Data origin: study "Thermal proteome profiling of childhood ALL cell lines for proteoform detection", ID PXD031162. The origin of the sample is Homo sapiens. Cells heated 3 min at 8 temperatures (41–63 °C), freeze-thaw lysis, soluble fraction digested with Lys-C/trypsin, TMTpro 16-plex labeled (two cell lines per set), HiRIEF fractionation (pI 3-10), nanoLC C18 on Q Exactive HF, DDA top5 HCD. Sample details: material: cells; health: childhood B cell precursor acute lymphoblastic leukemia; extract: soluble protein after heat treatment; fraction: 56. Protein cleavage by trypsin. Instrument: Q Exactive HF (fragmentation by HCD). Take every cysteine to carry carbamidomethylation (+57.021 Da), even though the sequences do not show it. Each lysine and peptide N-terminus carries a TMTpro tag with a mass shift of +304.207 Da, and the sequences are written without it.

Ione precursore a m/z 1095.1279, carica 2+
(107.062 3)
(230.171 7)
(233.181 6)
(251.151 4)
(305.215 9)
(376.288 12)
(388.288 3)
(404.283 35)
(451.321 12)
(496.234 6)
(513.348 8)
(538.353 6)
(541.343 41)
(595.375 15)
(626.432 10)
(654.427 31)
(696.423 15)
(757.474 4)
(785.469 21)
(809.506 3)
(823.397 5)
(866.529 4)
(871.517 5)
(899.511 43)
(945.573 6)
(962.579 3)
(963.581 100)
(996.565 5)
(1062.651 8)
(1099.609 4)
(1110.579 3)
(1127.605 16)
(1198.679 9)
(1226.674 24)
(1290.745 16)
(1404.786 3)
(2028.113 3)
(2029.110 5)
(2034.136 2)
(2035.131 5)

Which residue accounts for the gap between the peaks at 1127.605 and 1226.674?
Here the gap is 99.069, a match for valine (V) with its residue mass of 99.068.

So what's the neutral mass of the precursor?
2188.241 Da, obtained as 2 × (m/z − 1.00728).

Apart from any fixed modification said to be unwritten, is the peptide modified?
No modification to report.

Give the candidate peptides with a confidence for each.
{"VHLMNPMVPGLTGSK": "99%"}

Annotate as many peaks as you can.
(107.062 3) n/a
(230.171 7) n/a
(233.181 6) n/a
(251.151 4) internal HL
(305.215 9) tag ion
(376.288 12) a1
(388.288 3) n/a
(404.283 35) b1
(451.321 12) y1
(496.234 6) internal HLMN
(513.348 8) a2
(538.353 6) y2
(541.343 41) b2
(595.375 15) y3
(626.432 10) a3
(654.427 31) b3
(696.423 15) y4
(757.474 4) a4
(785.469 21) b4
(809.506 3) y5
(823.397 5) n/a
(866.529 4) y6
(871.517 5) a5
(899.511 43) b5
(945.573 6) y7-18
(962.579 3) n/a
(963.581 100) y7
(996.565 5) b6
(1062.651 8) y8
(1099.609 4) a7
(1110.579 3) b7-17
(1127.605 16) b7
(1198.679 9) a8
(1226.674 24) b8
(1290.745 16) y10
(1404.786 3) y11
(2028.113 3) n/a
(2029.110 5) n/a
(2034.136 2) n/a
(2035.131 5) n/a

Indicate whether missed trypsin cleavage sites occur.
None present.